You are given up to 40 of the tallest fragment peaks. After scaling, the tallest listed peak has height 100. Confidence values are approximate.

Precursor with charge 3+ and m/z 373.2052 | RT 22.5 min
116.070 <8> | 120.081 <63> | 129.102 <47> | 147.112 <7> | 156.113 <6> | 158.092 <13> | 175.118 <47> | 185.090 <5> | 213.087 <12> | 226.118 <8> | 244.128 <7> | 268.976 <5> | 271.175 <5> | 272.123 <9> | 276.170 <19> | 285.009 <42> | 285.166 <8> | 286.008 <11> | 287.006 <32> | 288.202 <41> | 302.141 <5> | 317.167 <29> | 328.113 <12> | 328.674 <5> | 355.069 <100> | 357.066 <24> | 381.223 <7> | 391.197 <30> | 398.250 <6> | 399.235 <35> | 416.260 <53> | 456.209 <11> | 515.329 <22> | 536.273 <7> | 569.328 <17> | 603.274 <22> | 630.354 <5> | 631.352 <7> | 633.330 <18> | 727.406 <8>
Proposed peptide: FKDPDVQLR
Conf.: 98%
Modifications: none
Chemical formula: C50H80N14O15
Bond coverage: 7 of 8
Residues whose order the peaks leave open: F1-K2
Labelled peaks:
| m/z | ion |
|---|---|
| 175.12 | y1 |
| 288.20 | y2 |
| 416.26 | y3 |
| 515.33 | y4 |
| 630.35 | y5 |
| 727.41 | y6 |
| 276.17 | b2 |
| 391.20 | b3 |
| 603.27 | b5 |
| 302.14 | b5^2+ |
| 158.09 | y1-NH3 |
| 271.18 | y2-NH3 |
| 398.25 | y3-H2O |
| 399.24 | y3-NH3 |
| 185.09 | int. DP-CO |
| 213.09 | int. DP |
| 244.13 | int. KD |
| 328.11 | int. DPD |
| 456.21 | int. KDPD |
| 120.08 | immonium F |

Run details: Digestion: trypsin. Spectra were acquired by HCD fragmentation; the instrument was Q Exactive.